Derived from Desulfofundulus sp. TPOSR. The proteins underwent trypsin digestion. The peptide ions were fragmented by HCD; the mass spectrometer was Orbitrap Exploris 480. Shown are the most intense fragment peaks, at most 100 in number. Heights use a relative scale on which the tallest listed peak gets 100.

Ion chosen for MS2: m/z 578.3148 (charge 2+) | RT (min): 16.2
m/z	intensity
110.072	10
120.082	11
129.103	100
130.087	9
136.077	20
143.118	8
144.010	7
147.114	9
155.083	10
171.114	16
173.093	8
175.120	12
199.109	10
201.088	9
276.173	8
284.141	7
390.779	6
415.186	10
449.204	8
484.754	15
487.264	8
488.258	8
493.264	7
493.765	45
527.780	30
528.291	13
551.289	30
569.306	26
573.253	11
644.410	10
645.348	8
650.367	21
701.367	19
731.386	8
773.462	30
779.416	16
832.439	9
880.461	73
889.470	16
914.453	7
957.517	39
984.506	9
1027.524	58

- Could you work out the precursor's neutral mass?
  Applying (m/z − 1.00728) × 2 yields 1154.615 Da.

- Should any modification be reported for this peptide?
  No, there is none to report.

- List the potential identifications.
  KFTEVGYVGR
Certainty: 0.99

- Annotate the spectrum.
  immonium F 120.082; immonium Y 136.077; y1 175.120; b2 276.173; int. EVGY 449.204; b4-H2O 488.258; y5 551.289; parent-H2O²⁺ 569.306; y6 650.367; y7 779.416; y8 880.461; y9 1027.524

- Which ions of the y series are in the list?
  y1, y5, y6, y7, y8 and y9.

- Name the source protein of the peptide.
  ATP-dependent protease ATPase subunit HslU (hslU, A0A6N7IMP7, Desulfofundulus thermobenzoicus), residues 85 to 94 (not unique: other genes encoding it, 1).

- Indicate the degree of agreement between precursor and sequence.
  The deviation from the calculated m/z of 578.3115 is +5.7 ppm.

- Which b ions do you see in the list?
  b2.